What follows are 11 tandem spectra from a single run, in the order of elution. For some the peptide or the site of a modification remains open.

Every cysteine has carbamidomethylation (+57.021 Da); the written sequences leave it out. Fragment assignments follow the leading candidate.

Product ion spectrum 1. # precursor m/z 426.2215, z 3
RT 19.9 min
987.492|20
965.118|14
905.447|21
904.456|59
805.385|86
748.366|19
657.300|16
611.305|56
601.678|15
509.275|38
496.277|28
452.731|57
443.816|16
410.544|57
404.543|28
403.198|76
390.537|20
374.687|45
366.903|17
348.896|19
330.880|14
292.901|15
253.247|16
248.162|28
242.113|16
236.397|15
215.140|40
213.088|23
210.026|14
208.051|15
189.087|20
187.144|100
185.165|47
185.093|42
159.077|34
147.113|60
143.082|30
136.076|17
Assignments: -
ID: not identified

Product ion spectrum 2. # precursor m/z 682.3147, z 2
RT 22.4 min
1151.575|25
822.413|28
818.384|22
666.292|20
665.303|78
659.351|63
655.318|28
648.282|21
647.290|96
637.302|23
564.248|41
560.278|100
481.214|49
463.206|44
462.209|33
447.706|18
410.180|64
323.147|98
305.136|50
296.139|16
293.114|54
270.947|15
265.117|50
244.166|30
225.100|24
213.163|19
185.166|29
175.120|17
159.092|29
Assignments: -
ID: unidentified

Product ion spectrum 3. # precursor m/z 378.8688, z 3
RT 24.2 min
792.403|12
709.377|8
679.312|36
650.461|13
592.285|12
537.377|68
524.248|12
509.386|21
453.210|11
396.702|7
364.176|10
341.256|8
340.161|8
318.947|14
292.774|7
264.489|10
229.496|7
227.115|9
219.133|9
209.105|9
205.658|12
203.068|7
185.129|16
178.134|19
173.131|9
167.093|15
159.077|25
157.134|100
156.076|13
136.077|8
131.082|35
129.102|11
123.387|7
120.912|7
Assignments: -
ID: unidentified

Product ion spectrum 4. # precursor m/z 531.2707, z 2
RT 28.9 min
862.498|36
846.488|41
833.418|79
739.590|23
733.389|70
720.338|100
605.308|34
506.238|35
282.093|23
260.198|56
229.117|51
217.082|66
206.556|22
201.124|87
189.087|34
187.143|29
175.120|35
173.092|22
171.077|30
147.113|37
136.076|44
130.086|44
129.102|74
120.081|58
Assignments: -
ID: no confident match

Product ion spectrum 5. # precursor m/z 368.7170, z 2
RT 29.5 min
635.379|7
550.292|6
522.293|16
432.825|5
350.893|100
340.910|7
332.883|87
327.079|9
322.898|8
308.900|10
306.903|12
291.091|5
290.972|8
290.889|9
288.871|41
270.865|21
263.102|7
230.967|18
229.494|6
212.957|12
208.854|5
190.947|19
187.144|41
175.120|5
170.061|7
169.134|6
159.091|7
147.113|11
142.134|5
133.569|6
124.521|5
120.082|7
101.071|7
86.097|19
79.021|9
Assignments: -
ID: unidentified

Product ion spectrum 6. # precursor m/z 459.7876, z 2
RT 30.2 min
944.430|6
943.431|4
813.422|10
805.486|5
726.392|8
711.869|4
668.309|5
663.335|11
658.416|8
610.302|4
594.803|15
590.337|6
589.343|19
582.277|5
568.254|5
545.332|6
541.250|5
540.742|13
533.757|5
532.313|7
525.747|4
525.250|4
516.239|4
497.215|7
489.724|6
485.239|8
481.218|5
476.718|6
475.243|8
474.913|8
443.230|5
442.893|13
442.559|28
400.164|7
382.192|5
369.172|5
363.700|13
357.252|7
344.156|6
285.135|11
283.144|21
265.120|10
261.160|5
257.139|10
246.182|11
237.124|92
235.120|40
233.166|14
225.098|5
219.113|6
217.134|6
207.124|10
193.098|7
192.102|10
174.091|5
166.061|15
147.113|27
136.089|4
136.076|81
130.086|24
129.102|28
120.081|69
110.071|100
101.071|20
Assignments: -
ID: unidentified

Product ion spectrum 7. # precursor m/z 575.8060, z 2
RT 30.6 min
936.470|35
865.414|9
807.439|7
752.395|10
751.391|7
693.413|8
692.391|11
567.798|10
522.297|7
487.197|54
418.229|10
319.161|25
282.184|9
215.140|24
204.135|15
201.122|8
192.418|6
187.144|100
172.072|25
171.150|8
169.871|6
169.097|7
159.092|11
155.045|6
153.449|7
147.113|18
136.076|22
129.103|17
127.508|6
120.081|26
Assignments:
ion	m/z
y1-H2O	129.103
y1	147.113
a2	187.144
b2	215.140
y6	692.391
y7	807.439
y8	936.470
ID: TIEDTLMTVK (highly likely, 85%)
Modified residues: none
Monoisotopic mass: 1149.5951 Da
Intensity explained: 41%
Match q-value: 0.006

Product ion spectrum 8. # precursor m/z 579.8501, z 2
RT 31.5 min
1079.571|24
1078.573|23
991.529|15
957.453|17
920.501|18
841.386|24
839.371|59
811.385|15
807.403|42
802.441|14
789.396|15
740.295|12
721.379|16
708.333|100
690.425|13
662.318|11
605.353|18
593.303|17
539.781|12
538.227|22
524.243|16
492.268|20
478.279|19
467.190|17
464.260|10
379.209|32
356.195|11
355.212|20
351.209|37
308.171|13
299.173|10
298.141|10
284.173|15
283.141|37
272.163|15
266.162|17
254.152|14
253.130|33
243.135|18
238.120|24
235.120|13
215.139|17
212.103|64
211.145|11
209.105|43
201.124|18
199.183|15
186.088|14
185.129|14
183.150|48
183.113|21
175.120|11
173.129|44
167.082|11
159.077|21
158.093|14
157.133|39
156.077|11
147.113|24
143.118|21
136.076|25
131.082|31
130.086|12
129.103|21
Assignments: -
ID: unidentified

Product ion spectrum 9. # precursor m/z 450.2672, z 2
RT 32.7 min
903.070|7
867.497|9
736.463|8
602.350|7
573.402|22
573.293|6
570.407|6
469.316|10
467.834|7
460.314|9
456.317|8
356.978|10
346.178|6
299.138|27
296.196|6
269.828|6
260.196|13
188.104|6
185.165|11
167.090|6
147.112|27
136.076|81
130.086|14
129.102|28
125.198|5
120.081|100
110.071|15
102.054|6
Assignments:
ion	m/z
y1-H2O	129.102
y1-NH3	130.086
Imm-Y	136.076
y1	147.112
y2	260.196
a2	299.138
y4	460.314
y5	573.402
y6	736.463
ID: YYLSLLK (highly likely, 95%)
Modified residues: none
Monoisotopic mass: 898.5164 Da
Intensity explained: 49%
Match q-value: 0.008

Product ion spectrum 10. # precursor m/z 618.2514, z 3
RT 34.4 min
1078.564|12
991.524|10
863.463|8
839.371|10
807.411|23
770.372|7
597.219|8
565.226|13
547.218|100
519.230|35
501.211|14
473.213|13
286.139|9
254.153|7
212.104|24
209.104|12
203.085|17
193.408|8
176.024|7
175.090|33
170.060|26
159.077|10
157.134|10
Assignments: -
ID: no confident match

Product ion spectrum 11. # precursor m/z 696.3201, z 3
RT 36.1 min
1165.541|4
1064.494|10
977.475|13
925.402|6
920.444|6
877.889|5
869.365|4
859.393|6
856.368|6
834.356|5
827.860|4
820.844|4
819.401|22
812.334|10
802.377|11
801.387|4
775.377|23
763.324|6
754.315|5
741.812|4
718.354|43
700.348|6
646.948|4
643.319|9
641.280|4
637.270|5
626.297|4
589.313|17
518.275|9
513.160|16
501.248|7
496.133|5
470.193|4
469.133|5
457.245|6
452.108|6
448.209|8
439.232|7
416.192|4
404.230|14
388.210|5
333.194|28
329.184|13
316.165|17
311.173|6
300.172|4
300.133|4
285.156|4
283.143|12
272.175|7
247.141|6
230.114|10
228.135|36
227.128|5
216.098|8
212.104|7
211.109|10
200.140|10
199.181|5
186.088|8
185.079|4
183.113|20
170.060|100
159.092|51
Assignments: -
ID: no peptide assigned

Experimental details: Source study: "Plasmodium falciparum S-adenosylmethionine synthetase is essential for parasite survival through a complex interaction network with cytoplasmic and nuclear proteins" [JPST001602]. The study characterises S-adenosylmethionine synthetase (PfSAMS) of Plasmodium falciparum with a conditional knockdown and proximity-dependent biotin identification (BioID). Parasite lines expressing PfSAMS fused to GFP-BirA were biotin-labelled, and biotinylated proteins from schizonts or gametocytes were enriched on streptavidin and compared with controls to define the PfSAMS interaction network. Biotin labelling (50 µM); streptavidin bead enrichment; SP3 tryptic digestion; nanoLC on HSS-T3 C18 with a 40-min gradient; Orbitrap Exploris 480 positive-mode DDA Top10; label-free quantification in MaxQuant; three technical replicates. The enzyme used for digestion was trypsin. Fragmentation was carried out by HCD.